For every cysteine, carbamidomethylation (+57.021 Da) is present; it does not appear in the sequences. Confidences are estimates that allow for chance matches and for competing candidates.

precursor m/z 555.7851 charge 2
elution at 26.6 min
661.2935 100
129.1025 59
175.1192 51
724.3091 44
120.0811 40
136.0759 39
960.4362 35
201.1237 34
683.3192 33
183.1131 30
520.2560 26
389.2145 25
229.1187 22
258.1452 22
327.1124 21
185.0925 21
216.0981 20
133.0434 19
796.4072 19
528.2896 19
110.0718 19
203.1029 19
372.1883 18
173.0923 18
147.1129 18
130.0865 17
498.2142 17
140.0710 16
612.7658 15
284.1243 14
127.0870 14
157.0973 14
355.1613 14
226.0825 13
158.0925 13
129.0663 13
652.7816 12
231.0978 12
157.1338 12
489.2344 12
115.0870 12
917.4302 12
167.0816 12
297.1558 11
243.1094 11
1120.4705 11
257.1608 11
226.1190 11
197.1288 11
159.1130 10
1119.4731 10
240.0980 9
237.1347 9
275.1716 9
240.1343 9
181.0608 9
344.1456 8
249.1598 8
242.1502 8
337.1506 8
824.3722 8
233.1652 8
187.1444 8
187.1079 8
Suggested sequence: VSQLYMNQK [high, 99%]
Chemical formula: C48H79N13O15S
Theoretical neutral mass: 1109.5539 Da
Intensity explained: 27%
Taxon: Mus musculus
Stretches of unproven order: V1-S2
Peak annotations: y1-H2O 129.10; y1-NH3 130.09; imm Y 136.08; y1 147.11; a2 159.11; b2 187.11; y2-H2O 257.16; y2-NH3 258.15; y2 275.17; b3-H2O 297.16; y3-NH3 372.19; y3 389.21; y4 520.26; y5 683.32; y6 796.41

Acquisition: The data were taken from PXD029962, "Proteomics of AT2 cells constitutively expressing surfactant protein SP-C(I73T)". The sample derives from Mus musculus. Conditions of this sample: strain: C57BL/6J; material: isolated lung alveolar type 2 cells; genotype: Sftpc I73T knock-in with Emc3 deletion in AT2 cells (I73T/CreERT;Emc3 flox/flox). Protease: trypsin. The measurements used Q Exactive HF as the mass spectrometer and HCD for fragmentation.